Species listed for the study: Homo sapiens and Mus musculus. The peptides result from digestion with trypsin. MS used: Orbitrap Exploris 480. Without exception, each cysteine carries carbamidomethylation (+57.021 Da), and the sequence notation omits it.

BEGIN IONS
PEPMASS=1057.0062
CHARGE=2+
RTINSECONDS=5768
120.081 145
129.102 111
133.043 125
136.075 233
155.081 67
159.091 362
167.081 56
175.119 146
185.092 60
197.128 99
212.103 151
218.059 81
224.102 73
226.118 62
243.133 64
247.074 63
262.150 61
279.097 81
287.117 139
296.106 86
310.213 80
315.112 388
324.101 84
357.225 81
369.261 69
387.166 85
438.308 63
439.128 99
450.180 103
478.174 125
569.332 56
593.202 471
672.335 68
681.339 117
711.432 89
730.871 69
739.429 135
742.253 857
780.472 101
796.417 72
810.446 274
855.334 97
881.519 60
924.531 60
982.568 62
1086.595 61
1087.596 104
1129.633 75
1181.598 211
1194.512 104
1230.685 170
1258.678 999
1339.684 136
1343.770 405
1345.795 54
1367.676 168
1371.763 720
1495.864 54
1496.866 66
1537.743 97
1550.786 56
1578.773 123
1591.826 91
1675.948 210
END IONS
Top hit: SIRPQVVTTFELPGCYDM, probability 0.90
PTMs: only the fixed ones | Elemental formula: C93H145N23O29S2 | Precursor error: -2.0 ppm | Intensity explained: 53% | Cleavages seen: 7 of 17 | Measured neutral mass: 2111.998 Da | Specificity: one end was not made by the enzyme
Peaks accounted for: 1258.68 b11, 742.25 y6, 1371.76 b12, 593.20 internal PGCYD, 1343.77 a12, 315.11 internal PGC, 136.08 Imm-Y, 1230.69 a11, 120.08 Imm-F, 478.17 internal PGCY, 133.04 Imm-C(cam), 780.47 b7, 439.13 internal CYD, 855.33 y7, 357.23 b3, 1129.63 b10, 247.07 y2-H2O, 982.57 b9, 881.52 b8